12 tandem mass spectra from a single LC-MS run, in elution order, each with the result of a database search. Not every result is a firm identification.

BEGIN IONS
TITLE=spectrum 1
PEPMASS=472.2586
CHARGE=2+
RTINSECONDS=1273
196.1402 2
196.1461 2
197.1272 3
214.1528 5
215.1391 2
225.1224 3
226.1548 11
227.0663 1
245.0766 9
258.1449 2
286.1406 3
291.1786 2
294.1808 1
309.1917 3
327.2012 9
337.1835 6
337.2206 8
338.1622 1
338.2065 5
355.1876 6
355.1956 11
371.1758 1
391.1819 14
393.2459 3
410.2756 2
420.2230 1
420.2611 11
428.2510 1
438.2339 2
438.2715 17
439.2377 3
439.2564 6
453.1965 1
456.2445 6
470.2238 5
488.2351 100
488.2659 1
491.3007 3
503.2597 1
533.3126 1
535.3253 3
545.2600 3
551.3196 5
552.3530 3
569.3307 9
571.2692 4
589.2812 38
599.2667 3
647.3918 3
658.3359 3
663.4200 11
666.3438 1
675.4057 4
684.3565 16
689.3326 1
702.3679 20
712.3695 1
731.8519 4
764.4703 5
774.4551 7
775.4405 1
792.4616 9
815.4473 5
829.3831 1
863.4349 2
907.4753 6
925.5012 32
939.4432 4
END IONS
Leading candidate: QILTPKED (very strong, 99%)
Fragment assignments: 391.1819: y3; 488.2351: y4; 589.2812: y5; 702.3679: y6; 815.4473: y7; 245.0766: y2-H2O; 470.2238: y4-H2O; 571.2692: y5-H2O; 286.1406: y5-H2O++; 684.3565: y6-H2O; 225.1224: b2-NH3; 337.2206: b3-H2O; 338.2065: b3-NH3; 438.2715: b4-H2O; 439.2564: b4-NH3; 535.3253: b5-H2O; 663.4200: b6-H2O; 792.4616: b7-H2O; 214.1528: a2; 197.1272: int(LT-H2O); 215.1391: int(LT); 226.1548: int(PK); 258.1449: int(KE); 309.1917: int(TPK-H2O); 327.2012: int(TPK); 355.1956: int(PKE); 456.2445: int(TPKE)

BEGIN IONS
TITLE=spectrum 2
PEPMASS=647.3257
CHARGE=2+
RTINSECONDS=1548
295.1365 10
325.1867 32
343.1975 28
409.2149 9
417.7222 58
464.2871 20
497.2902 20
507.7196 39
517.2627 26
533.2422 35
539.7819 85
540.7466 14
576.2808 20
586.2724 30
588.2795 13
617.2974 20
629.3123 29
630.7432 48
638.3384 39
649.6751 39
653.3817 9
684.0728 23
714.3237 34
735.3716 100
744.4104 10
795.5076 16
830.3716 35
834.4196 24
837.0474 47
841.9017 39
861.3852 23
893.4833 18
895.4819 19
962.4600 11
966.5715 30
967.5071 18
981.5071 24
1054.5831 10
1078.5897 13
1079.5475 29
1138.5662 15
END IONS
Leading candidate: SQPFVSGEVSTR (strong, 90%)
Fragment assignments: 735.3716: y7; 417.7222: y8++; 981.5071: y9; 539.7819: y10++; 409.2149: y8-NH3++; 295.1365: b3-H2O; 617.2974: int(PFVSGE)

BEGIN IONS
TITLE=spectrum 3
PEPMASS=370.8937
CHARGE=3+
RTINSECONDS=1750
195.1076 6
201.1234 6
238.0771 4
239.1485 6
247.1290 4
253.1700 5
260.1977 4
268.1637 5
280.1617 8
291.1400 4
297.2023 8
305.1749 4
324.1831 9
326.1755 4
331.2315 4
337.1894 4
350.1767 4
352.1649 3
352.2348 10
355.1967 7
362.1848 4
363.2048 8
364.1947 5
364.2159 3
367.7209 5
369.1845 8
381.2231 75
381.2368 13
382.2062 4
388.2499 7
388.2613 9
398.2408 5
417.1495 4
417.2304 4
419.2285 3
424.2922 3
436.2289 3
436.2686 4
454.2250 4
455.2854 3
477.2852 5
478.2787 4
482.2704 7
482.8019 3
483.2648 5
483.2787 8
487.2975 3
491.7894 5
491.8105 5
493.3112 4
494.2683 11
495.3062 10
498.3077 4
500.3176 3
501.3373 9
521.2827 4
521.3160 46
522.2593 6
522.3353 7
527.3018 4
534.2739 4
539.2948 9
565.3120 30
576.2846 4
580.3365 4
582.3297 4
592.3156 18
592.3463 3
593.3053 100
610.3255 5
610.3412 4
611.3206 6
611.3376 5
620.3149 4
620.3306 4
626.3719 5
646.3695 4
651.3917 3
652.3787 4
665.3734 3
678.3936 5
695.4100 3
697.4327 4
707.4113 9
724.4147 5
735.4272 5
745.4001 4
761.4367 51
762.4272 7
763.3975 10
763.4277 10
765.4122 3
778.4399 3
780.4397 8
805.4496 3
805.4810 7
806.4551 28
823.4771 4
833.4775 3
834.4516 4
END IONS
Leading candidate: QLRPDLGALK (very strong, 99%)
Fragment assignments: 260.1977: y2; 331.2315: y3; 388.2499: y4; 501.3373: y5; 491.8105: y9++; 495.3062: b4; 610.3255: b5; 780.4397: b7; 695.4100: y7-H2O; 482.8019: y9-H2O++; 381.2231: b3-NH3; 477.2852: b4-H2O; 478.2787: b4-NH3; 239.1485: b4-H2O++; 592.3156: b5-H2O; 593.3053: b5-NH3; 762.4272: b7-H2O; 763.3975: b7-NH3; 382.2062: b7-NH3++; 833.4775: b8-H2O; 834.4516: b8-NH3; 417.2304: b8-H2O++; 482.2704: int(LRPD)

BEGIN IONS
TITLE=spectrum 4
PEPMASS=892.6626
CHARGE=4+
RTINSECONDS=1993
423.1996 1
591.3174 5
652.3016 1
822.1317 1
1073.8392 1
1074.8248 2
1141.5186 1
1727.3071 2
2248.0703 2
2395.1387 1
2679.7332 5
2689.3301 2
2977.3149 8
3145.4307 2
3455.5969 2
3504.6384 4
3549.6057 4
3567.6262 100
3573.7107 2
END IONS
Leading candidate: DGIHGATM[+15.9949]SSAEFSEDSEEKRPTVQVGDPFAEK (weak, 60%); or another sequence or form (weak, 40%)
Fragment assignments: 591.3174: y5; 2248.0703: y20; 2395.1387: y21; 3145.4307: y29; 423.1996: b4; 652.3016: b7; 2977.3149: b28; 3567.6262: parent

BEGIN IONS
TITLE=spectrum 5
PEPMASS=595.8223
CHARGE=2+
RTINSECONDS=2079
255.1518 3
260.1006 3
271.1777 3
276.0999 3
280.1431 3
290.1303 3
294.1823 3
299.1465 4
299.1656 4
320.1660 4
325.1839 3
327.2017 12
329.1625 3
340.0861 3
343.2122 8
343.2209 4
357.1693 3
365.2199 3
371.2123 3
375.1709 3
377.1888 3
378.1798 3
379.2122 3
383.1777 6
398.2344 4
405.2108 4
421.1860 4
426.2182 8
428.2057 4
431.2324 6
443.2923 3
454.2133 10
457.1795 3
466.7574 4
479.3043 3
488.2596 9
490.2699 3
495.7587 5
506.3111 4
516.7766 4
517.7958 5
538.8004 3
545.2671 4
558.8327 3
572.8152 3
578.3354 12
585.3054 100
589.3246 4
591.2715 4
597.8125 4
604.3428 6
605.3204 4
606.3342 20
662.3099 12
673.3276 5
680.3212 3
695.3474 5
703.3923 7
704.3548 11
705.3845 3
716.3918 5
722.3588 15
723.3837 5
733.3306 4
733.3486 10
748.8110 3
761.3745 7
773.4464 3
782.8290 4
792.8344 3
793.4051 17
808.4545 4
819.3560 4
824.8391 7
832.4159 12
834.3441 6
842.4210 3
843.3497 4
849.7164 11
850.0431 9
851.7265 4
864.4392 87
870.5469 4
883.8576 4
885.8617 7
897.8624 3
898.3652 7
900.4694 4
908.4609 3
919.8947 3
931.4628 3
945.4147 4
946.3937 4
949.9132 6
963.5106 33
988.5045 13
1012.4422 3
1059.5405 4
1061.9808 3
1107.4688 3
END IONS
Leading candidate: AGVVAAHPPMGAL (very strong, 99%)
Fragment assignments: 488.2596: y5; 585.3054: y6; 722.3588: y7; 793.4051: y8; 864.4392: y9; 963.5106: y10; 327.2017: b4; 398.2344: b5; 606.3342: b7; 703.3923: b8; 988.5045: b11; 1059.5405: b12; 383.1777: int(PPMG); 454.2133: int(PPMGA)

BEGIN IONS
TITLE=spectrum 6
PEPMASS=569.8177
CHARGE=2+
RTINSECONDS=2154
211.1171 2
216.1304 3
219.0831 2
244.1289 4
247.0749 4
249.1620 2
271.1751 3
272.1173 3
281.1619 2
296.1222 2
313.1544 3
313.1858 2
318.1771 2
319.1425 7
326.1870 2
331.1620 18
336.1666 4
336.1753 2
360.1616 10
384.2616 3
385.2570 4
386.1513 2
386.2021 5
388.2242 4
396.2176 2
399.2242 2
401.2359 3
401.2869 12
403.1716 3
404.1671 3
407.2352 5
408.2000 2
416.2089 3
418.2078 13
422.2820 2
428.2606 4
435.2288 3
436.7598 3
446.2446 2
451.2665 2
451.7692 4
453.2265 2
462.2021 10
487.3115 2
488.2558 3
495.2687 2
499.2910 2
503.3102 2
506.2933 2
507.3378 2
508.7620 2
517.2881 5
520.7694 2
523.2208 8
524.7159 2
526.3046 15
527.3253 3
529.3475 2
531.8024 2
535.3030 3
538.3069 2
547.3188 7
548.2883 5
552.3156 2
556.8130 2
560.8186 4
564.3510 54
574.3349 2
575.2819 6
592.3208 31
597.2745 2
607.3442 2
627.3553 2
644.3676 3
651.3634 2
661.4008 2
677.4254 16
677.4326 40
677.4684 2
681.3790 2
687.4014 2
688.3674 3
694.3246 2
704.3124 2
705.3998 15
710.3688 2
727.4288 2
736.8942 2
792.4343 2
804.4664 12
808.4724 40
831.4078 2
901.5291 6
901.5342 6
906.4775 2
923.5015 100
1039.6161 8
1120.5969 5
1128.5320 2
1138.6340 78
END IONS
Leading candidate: SKDMLYLLR (very strong, 99%)
Fragment assignments: 401.2869: y3; 564.3510: y4; 677.4326: y5; 808.4724: y6; 923.5015: y7; 526.3046: y8++; 216.1304: b2; 331.1620: b3; 462.2021: b4; 575.2819: b5; 271.1751: y2-NH3; 384.2616: y3-NH3; 547.3188: y4-NH3; 906.4775: y7-NH3; 517.2881: y8-H2O++; 313.1544: b3-H2O; 560.8186: parent-H2O++; 1138.6340: parent; 244.1289: int(KD); 247.0749: int(DM); 360.1616: int(DML); 488.2558: int(KDML); 523.2208: int(DMLY)

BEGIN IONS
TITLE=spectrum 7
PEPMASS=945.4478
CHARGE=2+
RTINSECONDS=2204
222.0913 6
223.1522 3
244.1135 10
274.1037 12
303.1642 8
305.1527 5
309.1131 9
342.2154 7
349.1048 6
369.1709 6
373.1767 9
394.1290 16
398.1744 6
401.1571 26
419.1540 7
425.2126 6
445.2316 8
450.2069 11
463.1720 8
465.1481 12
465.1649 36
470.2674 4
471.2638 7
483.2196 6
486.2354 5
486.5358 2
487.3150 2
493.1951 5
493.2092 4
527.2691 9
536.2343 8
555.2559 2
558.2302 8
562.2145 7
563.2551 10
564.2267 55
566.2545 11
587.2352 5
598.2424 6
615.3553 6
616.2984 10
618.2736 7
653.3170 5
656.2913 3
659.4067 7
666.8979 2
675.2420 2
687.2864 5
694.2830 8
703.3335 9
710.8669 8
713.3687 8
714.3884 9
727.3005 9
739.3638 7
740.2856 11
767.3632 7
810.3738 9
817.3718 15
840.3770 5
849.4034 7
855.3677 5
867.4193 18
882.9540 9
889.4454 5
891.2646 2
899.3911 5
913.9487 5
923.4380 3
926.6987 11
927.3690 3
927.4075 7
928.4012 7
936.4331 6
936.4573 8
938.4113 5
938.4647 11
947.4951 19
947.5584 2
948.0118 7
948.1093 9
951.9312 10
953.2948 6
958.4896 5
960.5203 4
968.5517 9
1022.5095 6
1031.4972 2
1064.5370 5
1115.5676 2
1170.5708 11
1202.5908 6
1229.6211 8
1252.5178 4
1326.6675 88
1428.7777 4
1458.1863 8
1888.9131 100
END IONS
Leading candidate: YDDAVPGVDGGDEIGAIAR (strong, 90%)
Fragment assignments: 958.4896: y10; 1229.6211: y13; 1326.6675: y14; 713.3687: y15++; 394.1290: b3; 465.1649: b4; 564.2267: b5; 817.3718: b8; 342.2154: y3-NH3; 470.2674: y5-NH3; 536.2343: a5; 936.4331: parent-H2O++; 483.2196: int(PGVDGG)

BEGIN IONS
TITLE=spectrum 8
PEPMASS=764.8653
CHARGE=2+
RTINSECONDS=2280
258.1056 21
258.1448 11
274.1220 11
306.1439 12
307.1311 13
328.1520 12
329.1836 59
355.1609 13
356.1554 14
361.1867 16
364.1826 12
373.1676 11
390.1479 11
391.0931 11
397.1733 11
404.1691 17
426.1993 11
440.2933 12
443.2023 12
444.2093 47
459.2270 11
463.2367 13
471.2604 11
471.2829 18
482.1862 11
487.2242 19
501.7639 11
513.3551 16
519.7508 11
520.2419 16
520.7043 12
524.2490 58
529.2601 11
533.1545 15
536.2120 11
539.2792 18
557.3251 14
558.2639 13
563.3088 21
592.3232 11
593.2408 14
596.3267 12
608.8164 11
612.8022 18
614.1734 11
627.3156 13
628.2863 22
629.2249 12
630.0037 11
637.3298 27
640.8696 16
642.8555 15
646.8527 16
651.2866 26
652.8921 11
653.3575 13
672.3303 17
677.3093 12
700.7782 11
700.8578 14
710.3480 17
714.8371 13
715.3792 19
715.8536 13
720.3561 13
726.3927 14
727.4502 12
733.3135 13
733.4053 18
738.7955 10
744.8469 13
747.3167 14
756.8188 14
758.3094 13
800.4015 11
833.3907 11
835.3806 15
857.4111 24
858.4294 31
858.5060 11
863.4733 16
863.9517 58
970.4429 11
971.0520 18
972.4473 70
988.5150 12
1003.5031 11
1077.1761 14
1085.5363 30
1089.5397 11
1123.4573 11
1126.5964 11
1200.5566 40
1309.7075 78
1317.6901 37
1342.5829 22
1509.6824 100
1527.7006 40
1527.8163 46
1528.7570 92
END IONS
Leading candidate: SVAADIDGYLYADR (very strong, 99%)
Fragment assignments: 361.1867: y3; 524.2490: y4; 637.3298: y5; 800.4015: y6; 857.4111: y7; 972.4473: y8; 1085.5363: y9; 1200.5566: y10; 258.1448: b3; 329.1836: b4; 444.2093: b5; 672.3303: b7; 426.1993: b5-H2O; 539.2792: b6-H2O

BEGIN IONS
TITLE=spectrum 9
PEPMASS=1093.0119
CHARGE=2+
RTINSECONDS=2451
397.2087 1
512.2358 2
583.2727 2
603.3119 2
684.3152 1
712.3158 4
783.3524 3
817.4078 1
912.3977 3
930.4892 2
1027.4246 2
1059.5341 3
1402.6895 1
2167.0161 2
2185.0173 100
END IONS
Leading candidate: APVEDAEAEDVELDVEDIAR (very strong, 99%)
Fragment assignments: 603.3119: y5; 817.4078: y7; 930.4892: y8; 1059.5341: y9; 397.2087: b4; 512.2358: b5; 583.2727: b6; 712.3158: b7; 783.3524: b8; 912.3977: b9; 1027.4246: b10; 2185.0173: parent

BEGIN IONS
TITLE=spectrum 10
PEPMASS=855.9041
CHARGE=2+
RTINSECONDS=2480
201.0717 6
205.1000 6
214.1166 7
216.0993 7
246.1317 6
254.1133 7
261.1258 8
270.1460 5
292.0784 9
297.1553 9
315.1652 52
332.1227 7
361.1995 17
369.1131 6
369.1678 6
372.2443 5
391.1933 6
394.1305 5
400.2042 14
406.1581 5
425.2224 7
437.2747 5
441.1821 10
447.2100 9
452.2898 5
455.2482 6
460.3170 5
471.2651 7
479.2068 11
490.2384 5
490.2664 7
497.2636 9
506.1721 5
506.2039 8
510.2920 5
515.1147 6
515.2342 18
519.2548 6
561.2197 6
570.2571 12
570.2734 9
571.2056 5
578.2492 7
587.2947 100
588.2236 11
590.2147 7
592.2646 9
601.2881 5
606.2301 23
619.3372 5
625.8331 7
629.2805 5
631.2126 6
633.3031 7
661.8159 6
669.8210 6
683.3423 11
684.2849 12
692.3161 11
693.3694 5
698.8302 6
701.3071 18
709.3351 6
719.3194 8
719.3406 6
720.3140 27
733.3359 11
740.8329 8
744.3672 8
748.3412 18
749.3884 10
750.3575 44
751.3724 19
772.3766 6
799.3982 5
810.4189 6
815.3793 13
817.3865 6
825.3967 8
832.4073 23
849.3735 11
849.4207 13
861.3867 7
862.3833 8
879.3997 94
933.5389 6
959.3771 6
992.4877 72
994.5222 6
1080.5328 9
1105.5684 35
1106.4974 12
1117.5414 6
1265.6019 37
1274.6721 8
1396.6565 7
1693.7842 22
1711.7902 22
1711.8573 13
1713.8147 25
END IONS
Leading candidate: VNTMC[+57.0215]LIEYPEWR (very strong, 99%)
Fragment assignments: 361.1995: y2; 490.2384: y3; 587.2947: y4; 750.3575: y5; 879.3997: y6; 992.4877: y7; 1105.5684: y8; 1265.6019: y9; 633.3031: y9++; 1396.6565: y10; 698.8302: y10++; 214.1166: b2; 315.1652: b3; 606.2301: b5; 719.3194: b6; 832.4073: b7; 570.2734: y4-NH3; 733.3359: y5-NH3; 861.3867: y6-H2O; 862.3833: y6-NH3; 740.8329: y11-NH3++; 297.1553: b3-H2O; 588.2236: b5-H2O; 701.3071: b6-H2O; 815.3793: b7-NH3; 1106.4974: b9-H2O; 216.0993: int(NT); 261.1258: int(YP); 292.0784: int(MC[+57.0215])

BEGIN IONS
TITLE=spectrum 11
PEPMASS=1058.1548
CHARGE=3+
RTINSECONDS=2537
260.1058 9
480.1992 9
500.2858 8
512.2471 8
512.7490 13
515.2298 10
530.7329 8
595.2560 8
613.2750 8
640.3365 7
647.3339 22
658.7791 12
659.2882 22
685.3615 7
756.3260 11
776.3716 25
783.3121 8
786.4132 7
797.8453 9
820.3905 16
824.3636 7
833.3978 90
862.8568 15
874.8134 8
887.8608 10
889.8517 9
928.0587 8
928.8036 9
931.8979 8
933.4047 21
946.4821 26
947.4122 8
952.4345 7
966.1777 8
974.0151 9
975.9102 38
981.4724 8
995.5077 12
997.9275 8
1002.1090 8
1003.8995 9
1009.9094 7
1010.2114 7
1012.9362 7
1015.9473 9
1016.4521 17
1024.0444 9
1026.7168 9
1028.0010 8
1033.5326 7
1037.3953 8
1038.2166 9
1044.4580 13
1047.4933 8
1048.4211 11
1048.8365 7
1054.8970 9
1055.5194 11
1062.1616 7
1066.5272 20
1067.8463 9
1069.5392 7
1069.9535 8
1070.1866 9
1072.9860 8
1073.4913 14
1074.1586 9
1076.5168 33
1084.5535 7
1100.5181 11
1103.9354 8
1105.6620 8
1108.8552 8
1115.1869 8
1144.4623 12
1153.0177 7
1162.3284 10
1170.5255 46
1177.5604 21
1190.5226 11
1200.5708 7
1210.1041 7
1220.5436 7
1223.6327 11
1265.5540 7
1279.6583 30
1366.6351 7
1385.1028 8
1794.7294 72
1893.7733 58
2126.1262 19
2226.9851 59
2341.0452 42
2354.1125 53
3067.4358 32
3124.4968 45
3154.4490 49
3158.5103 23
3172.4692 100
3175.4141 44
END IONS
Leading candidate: MGIHGNATC[+57.0215]VM[+15.9949]QYDEAVGYLIGEENSGLK (moderate, 70%); or M[+15.9949]GIHGNATC[+57.0215]VMQYDEAVGYLIGEENSGLK (very weak, 20%)
Fragment assignments (best match): 647.3339: y6; 776.3716: y7; 833.3978: y8; 946.4821: y9; 1279.6583: y12; 640.3365: y12++; 658.7791: b12++; 1794.7294: b16; 1893.7733: b17; 947.4122: b17++; 975.9102: b18++; 2226.9851: b20; 1170.5255: b21++; 1385.1028: b25++; 500.2858: y5-H2O; 1048.4211: b19-H2O++; 1190.5226: b22-NH3++

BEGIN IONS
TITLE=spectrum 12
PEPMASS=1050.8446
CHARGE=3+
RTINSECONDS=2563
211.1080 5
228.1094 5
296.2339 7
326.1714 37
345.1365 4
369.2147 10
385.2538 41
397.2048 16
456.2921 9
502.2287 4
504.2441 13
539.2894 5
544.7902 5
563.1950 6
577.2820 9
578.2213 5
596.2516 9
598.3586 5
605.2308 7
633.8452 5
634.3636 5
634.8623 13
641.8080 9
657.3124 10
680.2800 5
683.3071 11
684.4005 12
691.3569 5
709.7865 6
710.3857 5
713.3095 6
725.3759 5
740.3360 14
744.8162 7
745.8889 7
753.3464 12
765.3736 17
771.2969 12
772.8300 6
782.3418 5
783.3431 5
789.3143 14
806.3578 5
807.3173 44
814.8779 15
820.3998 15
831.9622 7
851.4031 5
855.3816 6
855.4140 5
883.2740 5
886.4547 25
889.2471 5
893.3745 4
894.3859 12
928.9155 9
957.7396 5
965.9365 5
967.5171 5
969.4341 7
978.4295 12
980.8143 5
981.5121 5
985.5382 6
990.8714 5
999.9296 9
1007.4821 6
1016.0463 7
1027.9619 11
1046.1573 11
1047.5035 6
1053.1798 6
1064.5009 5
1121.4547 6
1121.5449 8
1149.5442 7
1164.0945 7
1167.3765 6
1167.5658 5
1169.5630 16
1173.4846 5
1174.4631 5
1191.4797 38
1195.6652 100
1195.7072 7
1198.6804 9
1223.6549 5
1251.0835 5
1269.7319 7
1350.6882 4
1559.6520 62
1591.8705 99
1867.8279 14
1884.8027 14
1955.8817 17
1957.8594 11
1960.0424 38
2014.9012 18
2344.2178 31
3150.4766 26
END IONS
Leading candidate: MTETDQTPDTAPEAAPEVAPIVSDDLAPLR (strong, 90%)
Fragment assignments: 385.2538: y3; 456.2921: y4; 684.4005: y6; 886.4547: y8; 985.5382: y9; 1195.6652: y11; 633.8452: y12++; 1591.8705: y15; 831.9622: y16++; 1960.0424: y19; 1016.0463: y20++; 2344.2178: y23; 578.2213: b5; 807.3173: b7; 1191.4797: b11; 1559.6520: b15; 1884.8027: b18; 1955.8817: b19; 967.5171: y9-H2O; 1164.0945: y23-NH3++; 789.3143: b7-H2O; 1173.4846: b11-H2O; 1174.4631: b11-NH3; 326.1714: int(PEV); 397.2048: int(APEV)

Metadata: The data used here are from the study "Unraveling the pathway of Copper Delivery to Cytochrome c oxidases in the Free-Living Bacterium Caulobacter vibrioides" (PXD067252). The sample was sourced from Caulobacter vibrioides NA1000. Sample conditions: strain: NA1000; material: whole cells. Proteins were proteolysed with trypsin. Which instrument? timsTOF Pro.